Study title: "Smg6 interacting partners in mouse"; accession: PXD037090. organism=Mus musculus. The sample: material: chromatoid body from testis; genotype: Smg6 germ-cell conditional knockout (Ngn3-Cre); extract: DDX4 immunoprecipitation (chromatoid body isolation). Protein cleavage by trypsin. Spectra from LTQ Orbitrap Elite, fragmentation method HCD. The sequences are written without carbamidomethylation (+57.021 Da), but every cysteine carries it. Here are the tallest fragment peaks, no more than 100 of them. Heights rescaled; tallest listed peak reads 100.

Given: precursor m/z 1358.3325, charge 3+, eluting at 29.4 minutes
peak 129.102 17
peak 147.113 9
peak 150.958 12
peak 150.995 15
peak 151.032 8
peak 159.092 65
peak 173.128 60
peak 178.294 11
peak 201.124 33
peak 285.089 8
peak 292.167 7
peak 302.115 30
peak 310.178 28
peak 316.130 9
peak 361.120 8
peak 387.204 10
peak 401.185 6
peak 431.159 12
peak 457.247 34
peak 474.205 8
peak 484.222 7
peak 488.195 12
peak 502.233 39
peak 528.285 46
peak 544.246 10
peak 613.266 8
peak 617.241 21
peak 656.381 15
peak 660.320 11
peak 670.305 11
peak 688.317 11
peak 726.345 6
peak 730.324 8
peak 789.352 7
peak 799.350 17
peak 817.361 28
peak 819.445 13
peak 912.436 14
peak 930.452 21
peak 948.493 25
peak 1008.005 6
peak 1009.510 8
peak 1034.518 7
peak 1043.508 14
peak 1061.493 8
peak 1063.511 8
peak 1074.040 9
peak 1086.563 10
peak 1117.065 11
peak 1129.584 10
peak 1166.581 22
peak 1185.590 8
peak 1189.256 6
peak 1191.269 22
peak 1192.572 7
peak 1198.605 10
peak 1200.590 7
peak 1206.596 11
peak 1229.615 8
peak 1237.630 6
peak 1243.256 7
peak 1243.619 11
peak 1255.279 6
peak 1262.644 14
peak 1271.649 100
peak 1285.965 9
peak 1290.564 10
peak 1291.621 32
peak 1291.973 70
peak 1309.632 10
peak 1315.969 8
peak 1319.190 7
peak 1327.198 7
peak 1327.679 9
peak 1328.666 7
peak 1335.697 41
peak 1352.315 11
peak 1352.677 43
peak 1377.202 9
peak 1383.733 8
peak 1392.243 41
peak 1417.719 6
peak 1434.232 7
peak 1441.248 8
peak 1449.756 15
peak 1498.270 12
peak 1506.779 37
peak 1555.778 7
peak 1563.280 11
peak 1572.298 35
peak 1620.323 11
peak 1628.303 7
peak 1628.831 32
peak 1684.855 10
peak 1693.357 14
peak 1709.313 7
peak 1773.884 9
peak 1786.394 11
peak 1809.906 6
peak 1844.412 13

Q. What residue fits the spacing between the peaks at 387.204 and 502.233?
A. A difference of 115.029 is observed; it matches aspartate (D), residue mass 115.027.

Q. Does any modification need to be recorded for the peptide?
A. Negative.

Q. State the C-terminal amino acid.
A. Lysine (K).

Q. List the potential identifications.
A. TVWDWELMNDIKPIWQRPSKEVEEDEYKAFYK, probability 99%

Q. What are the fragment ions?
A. 1271.649 -> y20++, 159.092 -> immonium W, 173.128 -> a2, 528.285 -> y4, 1352.677 -> precursor-NH3+++, 1392.243 -> y22++, 1335.697 -> y21++, 502.233 -> b4, 1506.779 -> y24++, 1572.298 -> y25++, 457.247 -> y3, 201.124 -> b2, 1628.831 -> y26++, 302.115 -> int WD, 310.178 -> y2, 817.361 -> b6, 948.493 -> y7, 1166.581 -> y18++, 617.241 -> int WDWE, 930.452 -> b7, 129.102 -> y1-H2O, 799.350 -> b6-H2O, 1449.756 -> y23++, 656.381 -> y5, 912.436 -> b7-H2O, 1262.644 -> b20++, 1693.357 -> y27++, 819.445 -> y6, 1498.270 -> y24-NH3++, 431.159 -> int DWE, 488.195 -> int WDW, 1563.280 -> b25++, 1352.315 -> precursor-H2O+++, 688.317 -> b5, 660.320 -> a5, 670.305 -> b5-H2O, 1620.323 -> y26-NH3++, 1786.394 -> y28++, 544.246 -> int DWEL, 1198.605 -> b19++, 387.204 -> b3, 1290.564 -> b10, 1684.855 -> y27-NH3++, 147.113 -> y1, 316.130 -> int WE, 1009.510 -> y16++, 361.120 -> int MND, 1383.733 -> y22-NH3++, 474.205 -> int LMND, 1063.511 -> y8, 1061.493 -> b8, 1441.248 -> b23++, 1229.615 -> y29+++, 1709.313 -> b27++, 1327.198 -> b21++, 292.167 -> y2-H2O, 484.222 -> b4-H2O, 1192.572 -> y9, 401.185 -> int VWD